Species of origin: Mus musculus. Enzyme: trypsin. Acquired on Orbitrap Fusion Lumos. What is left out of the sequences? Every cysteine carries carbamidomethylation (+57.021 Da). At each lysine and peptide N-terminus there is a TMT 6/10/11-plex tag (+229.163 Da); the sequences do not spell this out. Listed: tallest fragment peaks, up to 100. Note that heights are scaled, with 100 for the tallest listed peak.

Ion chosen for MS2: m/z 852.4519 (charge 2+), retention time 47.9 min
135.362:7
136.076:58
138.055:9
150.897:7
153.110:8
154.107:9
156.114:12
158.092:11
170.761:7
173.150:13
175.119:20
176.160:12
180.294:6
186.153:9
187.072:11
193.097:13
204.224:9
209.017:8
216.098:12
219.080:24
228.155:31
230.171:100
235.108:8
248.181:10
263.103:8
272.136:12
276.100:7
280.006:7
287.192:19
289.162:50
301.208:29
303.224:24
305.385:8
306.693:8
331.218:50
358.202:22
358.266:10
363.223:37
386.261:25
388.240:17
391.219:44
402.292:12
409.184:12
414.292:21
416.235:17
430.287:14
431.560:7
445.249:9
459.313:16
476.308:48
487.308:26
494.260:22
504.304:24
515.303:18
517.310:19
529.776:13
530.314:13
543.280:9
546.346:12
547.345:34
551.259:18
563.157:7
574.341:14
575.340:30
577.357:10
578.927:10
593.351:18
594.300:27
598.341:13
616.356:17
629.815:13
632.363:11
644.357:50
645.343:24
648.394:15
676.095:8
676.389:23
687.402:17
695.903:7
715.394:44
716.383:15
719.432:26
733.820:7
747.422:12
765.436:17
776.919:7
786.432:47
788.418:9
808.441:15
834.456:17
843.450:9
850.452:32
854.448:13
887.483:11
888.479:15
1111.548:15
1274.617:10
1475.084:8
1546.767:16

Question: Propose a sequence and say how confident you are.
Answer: {"TVYAGEHAEAIASR": "99%"}

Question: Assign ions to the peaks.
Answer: y1 at 175.12 | y5 at 517.31 | y8 at 854.45 | y11 at 1111.55 | y12 at 1274.62 | b1 at 331.22 | b2 at 430.29 | b3 at 593.35 | b6 at 850.45 | b7++ at 494.26 | b8++ at 529.78 | b9++ at 594.30 | b10++ at 629.82 | y1-NH3 at 158.09 | b3-H2O at 575.34 | a1 at 303.22 | a2 at 402.29 | precursor-H2O++ at 843.45 | internal-HAEA at 409.18 | Y immonium at 136.08 | cleaved tag at 230.17
Probably mixed in: GVGSNAATSQM[+15.9949]AGGYS [z=2] - b2 at 386.26 | b4 at 530.31 | b5 at 644.36 | b6 at 715.39 | b7 at 786.43 | b8 at 887.48